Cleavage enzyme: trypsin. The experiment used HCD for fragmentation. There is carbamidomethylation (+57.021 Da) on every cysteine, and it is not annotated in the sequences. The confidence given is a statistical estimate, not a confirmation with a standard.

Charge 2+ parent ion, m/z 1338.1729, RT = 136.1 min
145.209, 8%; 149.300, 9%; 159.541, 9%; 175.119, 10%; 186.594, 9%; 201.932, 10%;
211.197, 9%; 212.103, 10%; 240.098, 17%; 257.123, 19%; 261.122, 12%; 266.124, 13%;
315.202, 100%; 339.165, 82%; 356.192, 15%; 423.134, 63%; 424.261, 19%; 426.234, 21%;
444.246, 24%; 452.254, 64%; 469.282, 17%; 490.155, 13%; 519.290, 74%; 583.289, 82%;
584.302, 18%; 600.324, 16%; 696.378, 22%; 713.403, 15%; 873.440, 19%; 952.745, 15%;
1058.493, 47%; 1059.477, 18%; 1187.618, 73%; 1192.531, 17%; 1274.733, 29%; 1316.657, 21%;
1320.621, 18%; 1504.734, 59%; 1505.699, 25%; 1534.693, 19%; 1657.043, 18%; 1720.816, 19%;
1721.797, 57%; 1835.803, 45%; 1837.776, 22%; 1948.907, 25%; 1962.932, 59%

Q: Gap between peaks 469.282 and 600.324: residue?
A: Subtraction gives 131.042, which matches the residue mass of methionine (M) (131.040).

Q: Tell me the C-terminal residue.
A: K (lysine).

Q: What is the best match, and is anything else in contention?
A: QQVLMILESEGMEPYEQILEPAK, 99%

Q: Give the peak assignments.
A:
m/z 315.202: y(3)
m/z 444.246: y(4)
m/z 1187.618: y(10)
m/z 1316.657: y(11)
m/z 1504.734: y(13)
m/z 1720.816: y(15)
m/z 1962.932: y(17)
m/z 257.123: b(2)
m/z 356.192: b(3)
m/z 469.282: b(4)
m/z 600.324: b(5)
m/z 713.403: b(6)
m/z 426.234: y(4)-H2O
m/z 240.098: b(2)-NH3
m/z 339.165: b(3)-NH3
m/z 452.254: b(4)-NH3
m/z 583.289: b(5)-NH3
m/z 696.378: b(6)-NH3
m/z 261.122: internal-PY

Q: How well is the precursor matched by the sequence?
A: The mass error is +2.9 ppm, as the calculated m/z is 1338.1690.

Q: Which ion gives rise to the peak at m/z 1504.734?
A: The ion y(13) gives the peak at m/z 1504.734; it corresponds to the last 13 residues (GMEPYEQILEPAK), charge 1+.

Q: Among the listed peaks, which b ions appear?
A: b2, b3, b4, b5 and b6.

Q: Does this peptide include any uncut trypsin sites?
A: There are none.